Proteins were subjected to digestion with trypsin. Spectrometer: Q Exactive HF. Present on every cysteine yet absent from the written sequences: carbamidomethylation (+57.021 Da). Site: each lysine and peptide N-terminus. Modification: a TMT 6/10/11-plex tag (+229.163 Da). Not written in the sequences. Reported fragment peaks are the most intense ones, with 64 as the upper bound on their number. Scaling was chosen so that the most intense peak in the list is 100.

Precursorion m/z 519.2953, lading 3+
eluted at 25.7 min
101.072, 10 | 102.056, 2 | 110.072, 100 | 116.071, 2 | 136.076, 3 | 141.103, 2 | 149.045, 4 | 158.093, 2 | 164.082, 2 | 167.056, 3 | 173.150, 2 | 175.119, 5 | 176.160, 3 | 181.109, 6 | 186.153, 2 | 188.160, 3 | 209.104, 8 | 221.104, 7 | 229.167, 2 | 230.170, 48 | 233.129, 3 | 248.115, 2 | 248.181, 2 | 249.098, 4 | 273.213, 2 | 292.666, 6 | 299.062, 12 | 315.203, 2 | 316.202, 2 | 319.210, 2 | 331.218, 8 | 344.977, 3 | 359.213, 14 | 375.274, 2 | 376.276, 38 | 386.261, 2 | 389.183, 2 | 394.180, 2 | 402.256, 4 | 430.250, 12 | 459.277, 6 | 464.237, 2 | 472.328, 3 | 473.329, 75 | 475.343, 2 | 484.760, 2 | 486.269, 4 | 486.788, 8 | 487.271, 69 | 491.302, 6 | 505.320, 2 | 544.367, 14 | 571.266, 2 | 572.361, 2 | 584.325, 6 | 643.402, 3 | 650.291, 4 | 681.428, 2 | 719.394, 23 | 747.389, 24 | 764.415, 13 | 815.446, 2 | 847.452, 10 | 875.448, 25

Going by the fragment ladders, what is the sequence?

From precursor m/z 519.2953 and charge 3+, the neutral mass comes to 1554.864 Da.

From the C-terminus, the y series, with water plus one proton (19.018) as its origin:
y1 376.276: +357.258 = K(+229.16)
y2 473.329: +97.053 = P
y3 544.367: +71.038 = A
y4 681.428: +137.061 = H
Whole peptide (MH+) minus the last y ion: 874.44 = a gap (residues unknown)

b ions: N-terminus first, starting mass one proton (1.007):
b1 359.213: +358.206 = E with the terminal +229.16
b2 430.250: +71.037 = A
b3 487.271: +57.021 = G
b4 584.325: +97.054 = P
b5 747.389: +163.064 = Y
b6 875.448: +128.059 = Q

Peptide matched to the spectrum: EAGPYQHAPK, computed mass 1554.856 Da.

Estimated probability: 99%
Interpreted peaks: y1 +K (376.276) | y2 +P (473.329) | y3 +A (544.367) | y4 +H (681.428) | b1 +E (359.213) | b2 +A (430.250) | b3 +G (487.271) | b4 +P (584.325) | b5 +Y (747.389) | b6 +Q (875.448) | a1 (331.218) | a2 (402.256) | a3 (459.277) | a5 (719.394) | a6 (847.452) | int(HA-CO) (181.109) | int(HA) (209.104) | int(PYQ) (389.183) | immonium Q (101.072) | immonium E (102.056) | immonium H (110.072) | immonium Y (136.076) | cleaved tag (230.170)